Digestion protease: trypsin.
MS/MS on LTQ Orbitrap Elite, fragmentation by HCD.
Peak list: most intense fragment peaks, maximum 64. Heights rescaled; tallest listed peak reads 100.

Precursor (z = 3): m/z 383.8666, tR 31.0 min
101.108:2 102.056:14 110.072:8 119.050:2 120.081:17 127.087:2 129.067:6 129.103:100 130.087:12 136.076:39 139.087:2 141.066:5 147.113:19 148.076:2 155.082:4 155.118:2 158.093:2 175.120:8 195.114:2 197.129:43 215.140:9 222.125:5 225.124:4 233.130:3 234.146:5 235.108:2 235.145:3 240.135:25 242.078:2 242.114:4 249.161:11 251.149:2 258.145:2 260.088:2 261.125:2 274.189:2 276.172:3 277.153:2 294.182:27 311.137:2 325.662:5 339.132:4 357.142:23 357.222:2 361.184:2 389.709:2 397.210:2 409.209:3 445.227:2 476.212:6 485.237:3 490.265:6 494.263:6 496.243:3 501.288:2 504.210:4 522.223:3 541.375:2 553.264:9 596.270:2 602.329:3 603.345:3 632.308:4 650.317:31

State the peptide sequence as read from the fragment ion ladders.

The precursor appears at m/z 383.8666 with charge 3+; its neutral mass is 1148.578 Da.

y ions, from the C-terminus, starting at water plus a proton (19.018):
y1 147.113: +128.095 = K
y2 294.182: +147.069 = F
y3 409.209: +115.027 = D
y4 496.243: +87.034 = S
y5 553.264: +57.021 = G
y6 650.317: +97.053 = P
Spacing between the final y ion and MH+: 499.27 = an unread stretch

So far the sequence reads [gap 499.27]PGSDFK, with masses in place of the unread parts.

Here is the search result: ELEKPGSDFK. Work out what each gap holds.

ELEK accounts for the 499.27 gap (calc. 499.264).
Calculated mass 1148.571 Da; observed 1148.578 Da.

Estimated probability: 0.99
Identified fragments:
147.113  y1
294.182  y2
409.209  y3
496.243  y4
553.264  y5
650.317  y6
325.662  y6^2
389.709  y7^2
129.103  y1-18
130.087  y1-17
276.172  y2-18
277.153  y2-17
632.308  y6-18
445.227  y8-18^2
225.124  b2-18
102.056  a1
215.140  a2
242.078  internal GSD-18
242.114  internal PGS
260.088  internal GSD
357.142  internal PGSD
504.210  internal PGSDF
101.108  K immonium
120.081  F immonium